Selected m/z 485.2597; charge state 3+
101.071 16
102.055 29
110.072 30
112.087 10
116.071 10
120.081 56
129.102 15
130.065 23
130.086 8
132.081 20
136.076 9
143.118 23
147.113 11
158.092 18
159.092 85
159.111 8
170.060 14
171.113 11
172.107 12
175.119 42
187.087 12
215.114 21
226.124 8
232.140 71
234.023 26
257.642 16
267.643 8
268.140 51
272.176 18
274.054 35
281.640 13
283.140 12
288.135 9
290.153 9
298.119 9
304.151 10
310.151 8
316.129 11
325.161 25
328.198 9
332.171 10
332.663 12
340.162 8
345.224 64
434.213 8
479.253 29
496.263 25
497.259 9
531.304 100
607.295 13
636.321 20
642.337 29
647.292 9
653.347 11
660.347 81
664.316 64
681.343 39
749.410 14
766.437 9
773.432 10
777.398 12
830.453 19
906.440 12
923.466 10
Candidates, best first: {"(+57.02)-QRPGQGLEWIGR": "low"}
Precursor neutral mass: 1452.757 Da
What each peak is:
101.071 16 Imm-Q
102.055 29 Imm-E
110.072 30 ?
112.087 10 Imm-R-NH3
116.071 10 ?
120.081 56 ?
129.102 15 ?
130.065 23 ?
130.086 8 ?
132.081 20 ?
136.076 9 ?
143.118 23 internal GL-CO
147.113 11 ?
158.092 18 a(1)
159.092 85 Imm-W
159.111 8 ?
170.060 14 ?
171.113 11 internal GL
172.107 12 ?
175.119 42 y(1)
187.087 12 ?
215.114 21 y(2)-NH3
226.124 8 ?
232.140 71 y(2)
234.023 26 ?
257.642 16 y(4)-NH3^2
267.643 8 ?
268.140 51 ?
272.176 18 ?
274.054 35 ?
281.640 13 ?
283.140 12 internal PGQ
288.135 9 internal EW-CO
290.153 9 ?
298.119 9 internal EW-H2O
304.151 10 b(5)-NH3^2
310.151 8 ?
316.129 11 internal EW
325.161 25 b(2)-NH3
328.198 9 y(3)-NH3
332.171 10 b(6)-H2O^2
332.663 12 b(6)-NH3^2
340.162 8 internal PGQG
345.224 64 y(3)
434.213 8 ?
479.253 29 parent-H2O^3
496.263 25 b(4)
497.259 9 ?
531.304 100 y(4)
607.295 13 b(5)-NH3
636.321 20 ?
642.337 29 y(5)-H2O
647.292 9 ?
653.347 11 a(6)
660.347 81 y(5)
664.316 64 b(6)-NH3
681.343 39 b(6)
749.410 14 ?
766.437 9 ?
773.432 10 y(6)
777.398 12 b(7)-NH3
830.453 19 y(7)
906.440 12 b(8)-NH3
923.466 10 b(8)

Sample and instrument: Proteins were cut into peptides with trypsin. Spectra were acquired by HCD fragmentation; the instrument was Q Exactive HF.